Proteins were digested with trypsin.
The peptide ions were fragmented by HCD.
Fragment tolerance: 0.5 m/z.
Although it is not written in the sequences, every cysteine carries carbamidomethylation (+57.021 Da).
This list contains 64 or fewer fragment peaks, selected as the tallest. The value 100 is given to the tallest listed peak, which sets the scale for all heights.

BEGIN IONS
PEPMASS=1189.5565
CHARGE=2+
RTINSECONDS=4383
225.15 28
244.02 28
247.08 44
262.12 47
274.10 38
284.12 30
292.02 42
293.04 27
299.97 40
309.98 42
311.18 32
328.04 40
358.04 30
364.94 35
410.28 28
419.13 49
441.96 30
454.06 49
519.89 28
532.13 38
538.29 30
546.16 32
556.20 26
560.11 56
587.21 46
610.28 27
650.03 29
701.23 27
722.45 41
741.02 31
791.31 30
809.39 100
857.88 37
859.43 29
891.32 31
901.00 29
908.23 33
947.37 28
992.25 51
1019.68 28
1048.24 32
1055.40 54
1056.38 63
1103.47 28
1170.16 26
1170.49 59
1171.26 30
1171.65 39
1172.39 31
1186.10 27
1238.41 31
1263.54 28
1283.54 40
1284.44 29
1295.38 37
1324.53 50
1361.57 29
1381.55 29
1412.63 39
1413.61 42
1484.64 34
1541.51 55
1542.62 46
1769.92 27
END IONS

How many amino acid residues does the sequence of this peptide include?
Peptide length = 20 residues.

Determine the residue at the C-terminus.
Arginine (R).

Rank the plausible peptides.
VFYQAEVEELDFVSTTEESR
Confidence in the match: confident, 99%

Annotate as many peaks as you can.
[(809.39, "y7"), (1170.49, "y10"), (1541.51, "y13"), (1055.40, "y9"), (262.12, "y2"), (1542.62, "y13 iso1"), (247.08, "b2"), (1413.61, "y12 iso1"), (722.45, "y6"), (1283.54, "y11"), (1412.63, "y12"), (538.29, "b4"), (1284.44, "y11 iso1"), (244.02, "y2-H2O"), (410.28, "b3"), (1769.92, "y15")]